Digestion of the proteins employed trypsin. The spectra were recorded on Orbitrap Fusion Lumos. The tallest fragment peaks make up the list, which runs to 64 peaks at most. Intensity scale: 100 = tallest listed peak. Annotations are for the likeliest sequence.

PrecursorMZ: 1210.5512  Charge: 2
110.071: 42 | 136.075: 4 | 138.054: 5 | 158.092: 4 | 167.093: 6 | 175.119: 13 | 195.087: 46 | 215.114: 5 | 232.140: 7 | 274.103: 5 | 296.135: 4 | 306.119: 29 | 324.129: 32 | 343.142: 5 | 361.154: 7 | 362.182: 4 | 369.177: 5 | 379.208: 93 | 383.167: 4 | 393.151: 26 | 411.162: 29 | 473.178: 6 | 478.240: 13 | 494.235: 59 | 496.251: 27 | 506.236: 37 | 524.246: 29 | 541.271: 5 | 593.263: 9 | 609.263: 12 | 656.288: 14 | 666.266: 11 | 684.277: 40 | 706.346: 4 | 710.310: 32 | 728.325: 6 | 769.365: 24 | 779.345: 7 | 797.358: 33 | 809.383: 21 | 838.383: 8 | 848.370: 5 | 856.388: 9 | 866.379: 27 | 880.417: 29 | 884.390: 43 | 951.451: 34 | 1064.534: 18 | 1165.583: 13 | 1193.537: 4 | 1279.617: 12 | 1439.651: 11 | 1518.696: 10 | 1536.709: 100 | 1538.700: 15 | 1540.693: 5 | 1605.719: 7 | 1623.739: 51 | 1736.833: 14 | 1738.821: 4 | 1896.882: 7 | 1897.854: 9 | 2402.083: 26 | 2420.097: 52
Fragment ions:
| m/z | ion |
|---|---|
| 175.119 | y1 |
| 232.140 | y2 |
| 379.208 | y3 |
| 494.235 | y4 |
| 609.263 | y5 |
| 710.310 | y6 |
| 809.383 | y7 |
| 880.417 | y8 |
| 951.451 | y9 |
| 1064.534 | y10 |
| 1165.583 | y11 |
| 1279.617 | y12 |
| 1439.651 | y13 |
| 1536.709 | y14 |
| 1623.739 | y15 |
| 1736.833 | y16 |
| 195.087 | b2 |
| 324.129 | b3 |
| 411.162 | b4 |
| 524.246 | b5 |
| 684.277 | b6 |
| 797.358 | b7 |
| 884.390 | b8 |
| 1540.693 | b14 |
| 158.092 | y1-NH3 |
| 215.114 | y2-NH3 |
| 362.182 | y3-NH3 |
| 1518.696 | y14-H2O |
| 1605.719 | y15-H2O |
| 306.119 | b3-H2O |
| 393.151 | b4-H2O |
| 506.236 | b5-H2O |
| 666.266 | b6-H2O |
| 779.345 | b7-H2O |
| 866.379 | b8-H2O |
| 167.093 | a2 |
| 296.135 | a3 |
| 383.167 | a4 |
| 496.251 | a5 |
| 769.365 | a7 |
| 2420.097 | precursor |
| 274.103 | internal GES |
| 343.142 | internal SIC[+57.0215]-H2O |
| 361.154 | internal SIC[+57.0215] |
| 473.178 | internal PC[+57.0215]NT |
| 110.071 | immonium H |
ID: HGESIC[+57.0215]LSPC[+57.0215]NTLAAVTDDFGR [near certain]
Modified residues: carbamidomethylation on C6 and carbamidomethylation on C10 | Chemical formula: C100H158N30O36S2 | Matched intensity: 88% | Bond coverage: 20 of 21 | Neutral mass: 2419.088 Da | Order not shown by the fragments: H1-G2